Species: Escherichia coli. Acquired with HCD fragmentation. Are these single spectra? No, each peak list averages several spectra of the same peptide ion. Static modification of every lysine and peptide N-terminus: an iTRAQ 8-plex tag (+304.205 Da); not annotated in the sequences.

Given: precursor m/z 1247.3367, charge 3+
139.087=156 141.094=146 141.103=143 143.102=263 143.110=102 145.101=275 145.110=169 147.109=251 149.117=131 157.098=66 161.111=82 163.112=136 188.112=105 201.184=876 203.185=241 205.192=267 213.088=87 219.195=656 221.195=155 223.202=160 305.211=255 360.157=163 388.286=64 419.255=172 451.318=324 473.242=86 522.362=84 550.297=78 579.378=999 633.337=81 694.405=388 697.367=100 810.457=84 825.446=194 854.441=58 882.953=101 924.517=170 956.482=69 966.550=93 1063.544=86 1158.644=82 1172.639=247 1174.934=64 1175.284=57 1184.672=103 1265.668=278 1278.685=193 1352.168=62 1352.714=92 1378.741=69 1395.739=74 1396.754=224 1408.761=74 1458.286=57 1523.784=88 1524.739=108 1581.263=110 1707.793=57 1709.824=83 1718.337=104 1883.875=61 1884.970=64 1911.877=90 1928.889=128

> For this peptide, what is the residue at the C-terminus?
Lysine, i.e. K.

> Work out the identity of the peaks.
451.318 (y1) | 522.362 (y2) | 579.378 (y3) | 694.405 (y4) | 825.446 (y5) | 924.517 (y6) | 1184.672 (y8) | 1396.754 (y10) | 419.255 (b1) | 550.297 (b2) | 697.367 (b3) | 810.457 (b4) | 966.550 (b5) | 1265.668 (b8) | 633.337 (b8++) | 854.441 (b12++) | 882.953 (b13++) | 956.482 (b14++) | 1172.639 (b15++) | 1278.685 (b17++) | 1408.761 (b19++) | 1458.286 (b20++) | 1378.741 (y10-H2O) | 213.088 (PD internal) | 360.157 (PDF internal) | 473.242 (PDFI internal) | 305.211 (intact tag)

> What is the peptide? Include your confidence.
{"NMFIRPSDEELAGFKPDFIVMN[Deamidated]GAK": 0.99}

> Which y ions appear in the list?
y1, y2, y3, y4, y5, y6, y8 and y10.

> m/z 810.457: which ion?
The peak at m/z 810.457 is assigned to b4, which represents the first 4 residues (NMFI), charge 1+.

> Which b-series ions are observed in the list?
b1, b2, b3, b4, b5, b8, b12, b13, b14, b15, b17, b19 and b20.